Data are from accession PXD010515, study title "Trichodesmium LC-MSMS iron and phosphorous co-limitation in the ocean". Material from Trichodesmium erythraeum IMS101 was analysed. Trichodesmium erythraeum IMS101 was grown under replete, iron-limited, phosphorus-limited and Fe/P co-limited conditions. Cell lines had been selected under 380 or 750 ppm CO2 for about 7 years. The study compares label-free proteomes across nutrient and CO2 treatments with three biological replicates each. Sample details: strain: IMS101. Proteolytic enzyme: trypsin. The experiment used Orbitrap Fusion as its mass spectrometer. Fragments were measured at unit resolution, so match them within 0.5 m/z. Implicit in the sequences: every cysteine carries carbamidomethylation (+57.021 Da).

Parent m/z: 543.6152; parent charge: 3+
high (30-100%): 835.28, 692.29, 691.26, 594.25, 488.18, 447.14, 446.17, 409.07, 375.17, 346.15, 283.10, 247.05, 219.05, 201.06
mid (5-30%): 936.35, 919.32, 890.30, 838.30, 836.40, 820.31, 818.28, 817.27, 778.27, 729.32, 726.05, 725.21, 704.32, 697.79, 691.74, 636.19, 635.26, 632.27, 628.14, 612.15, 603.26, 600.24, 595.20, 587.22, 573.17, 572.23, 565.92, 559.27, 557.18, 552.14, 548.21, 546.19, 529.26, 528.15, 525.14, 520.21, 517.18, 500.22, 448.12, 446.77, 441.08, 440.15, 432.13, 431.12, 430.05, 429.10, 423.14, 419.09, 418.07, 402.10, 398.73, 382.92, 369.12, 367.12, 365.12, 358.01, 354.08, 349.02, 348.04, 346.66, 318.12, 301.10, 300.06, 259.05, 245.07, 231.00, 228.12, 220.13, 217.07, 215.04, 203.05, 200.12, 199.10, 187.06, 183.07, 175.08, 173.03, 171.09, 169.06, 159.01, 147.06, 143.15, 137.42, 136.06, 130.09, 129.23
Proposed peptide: FVAEVFTGSPGQYVK
Conf.: almost certain
Not ruled out: n/a
Molecular formula: C77H113N17O22 | Calculated mass: 1627.8246 Da | Mass error: -0.5 ppm | Cleavages seen: 11 of 14 | Taxon: Trichodesmium erythraeum | Neutral mass: 1627.824 Da | Order taken from the database: F1-V2, G11-Q12, Y13-V14
Matched peaks: 691.26: y6, 219.05: a2, 447.14: b4, 346.15: y6++, 835.28: y8, 247.05: b2, 409.07: y3, 594.25: y5, 136.06: imm Y, 300.06: b3-H2O, 546.19: b5, 936.35: y9, 448.12: b4 M+1, 520.21: y4-NH3, 429.10: b4-H2O, 147.06: y1, 228.12: y2-H2O, 778.27: y7, 318.12: b3, 528.15: b5-H2O, 836.40: y8 M+1, 691.74: y13++, 595.20: y5 M+1